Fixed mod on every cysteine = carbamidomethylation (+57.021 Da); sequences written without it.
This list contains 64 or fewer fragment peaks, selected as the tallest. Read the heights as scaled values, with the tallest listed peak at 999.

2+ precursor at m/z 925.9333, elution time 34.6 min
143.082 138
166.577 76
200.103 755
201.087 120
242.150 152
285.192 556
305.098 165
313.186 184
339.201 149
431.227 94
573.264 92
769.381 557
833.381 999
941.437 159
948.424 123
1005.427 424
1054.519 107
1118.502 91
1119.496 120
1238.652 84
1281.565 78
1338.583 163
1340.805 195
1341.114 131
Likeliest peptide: AAGLAEGYLGDPAM[Oxidation]NEQK (prob. 0.99)
PTMs: oxidation on M14
Precursor error: +0.2 ppm
Bond coverage: 9 of 17
From protein: Alpha-aminoadipate reductase (SMACR_01210, A0A8S8ZNX2)
Protein positions: 410-427
Species: Sordaria macrospora
Residues whose order the peaks leave open: A5-E6, P12-K18
Peak annotations: 143.082 -> b2, 200.103 -> b3, 201.087 -> internal AE, 242.150 -> internal AGL, 285.192 -> a4, 313.186 -> b4, 769.381 -> y7-CH4SO, 833.381 -> y7, 941.437 -> y9-CH4SO, 948.424 -> y8, 1005.427 -> y9, 1054.519 -> y10-CH4SO, 1118.502 -> y10, 1119.496 -> y10+i, 1281.565 -> y11, 1338.583 -> y12

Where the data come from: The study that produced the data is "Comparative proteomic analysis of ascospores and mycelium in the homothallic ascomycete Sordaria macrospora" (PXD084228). The specimen is from Sordaria macrospora. The protein sample was treated with trypsin for digestion. Instrument and fragmentation method: Q Exactive HF, HCD.